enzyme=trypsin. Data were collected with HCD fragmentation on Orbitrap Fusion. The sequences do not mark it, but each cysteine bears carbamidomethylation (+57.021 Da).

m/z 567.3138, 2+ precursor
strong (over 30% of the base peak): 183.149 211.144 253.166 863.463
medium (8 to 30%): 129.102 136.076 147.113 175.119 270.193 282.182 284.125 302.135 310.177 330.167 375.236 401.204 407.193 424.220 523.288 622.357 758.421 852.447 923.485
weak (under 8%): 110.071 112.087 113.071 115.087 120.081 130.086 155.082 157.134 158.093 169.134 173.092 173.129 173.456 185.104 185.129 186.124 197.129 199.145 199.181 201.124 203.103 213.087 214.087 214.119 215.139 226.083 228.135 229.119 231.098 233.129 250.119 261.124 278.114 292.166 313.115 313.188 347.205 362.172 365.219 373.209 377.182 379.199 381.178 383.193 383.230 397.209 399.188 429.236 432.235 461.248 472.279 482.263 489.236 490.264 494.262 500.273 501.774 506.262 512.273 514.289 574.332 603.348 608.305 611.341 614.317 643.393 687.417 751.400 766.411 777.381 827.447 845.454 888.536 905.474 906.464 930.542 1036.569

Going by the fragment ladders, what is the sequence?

A neutral mass of 1132.613 Da follows from the precursor at m/z 567.3138 with charge 2+.

Starting from water plus a proton (19.018), the y series reads from the C-terminus:
y1 147.113: +128.095 = K
y2 310.177: +163.064 = Y
y3 424.220: +114.043 = N
y4 523.288: +99.068 = V
y5 622.357: +99.069 = V
y6 751.400: +129.043 = E
y7 852.447: +101.047 = T
y8 923.485: +71.038 = A
y9 1036.569: +113.084 = L/I
Remaining mass between the last y ion and MH+: 97.05 = P

With a proton (1.007) as the starting point, the b ladder from the N-terminus reads:
b2 211.144: +210.137 = perhaps L/I + P (order unknown)
b3 282.182: +71.038 = A
b4 383.230: +101.048 = T
b5 512.273: +129.043 = E
b6 611.341: +99.068 = V

The sequence assigned to this spectrum is PIATEVVNYK, and its computed mass is 1132.613 Da. These steps cannot tell L from I.

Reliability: 99%
Assignments: 147.113 = y1+ | 310.177 = y2+ | 424.220 = y3+ | 523.288 = y4+ | 622.357 = y5+ | 751.400 = y6+ | 852.447 = y7+ | 923.485 = y8+ | 1036.569 = y9+ | 211.144 = b2+ | 282.182 = b3+ | 383.230 = b4+ | 512.273 = b5+ | 611.341 = b6+ | 129.102 = y1-H2O+ | 130.086 = y1-NH3+ | 292.166 = y2-H2O+ | 407.193 = y3-NH3+ | 506.262 = y4-NH3+ | 905.474 = y8-H2O+ | 906.464 = y8-NH3+ | 365.219 = b4-H2O+ | 494.262 = b5-H2O+ | 183.149 = a2+ | 155.082 = int. AT-H2O | 157.134 = int. IA-CO | 173.092 = int. AT | 185.129 = int. IA | 186.124 = int. VN-CO | 199.145 = int. VV | 201.124 = int. EV-CO | 203.103 = int. TE-CO | 213.087 = int. TE-H2O | 214.119 = int. VN | 229.119 = int. EV | 231.098 = int. TE | 250.119 = int. NY-CO | 278.114 = int. NY | 284.125 = int. ATE-H2O | 302.135 = int. ATE | 313.188 = int. VVN | 330.167 = int. TEV | 377.182 = int. VNY | 401.204 = int. ATEV | 429.236 = int. TEVV | 136.076 = Y immonium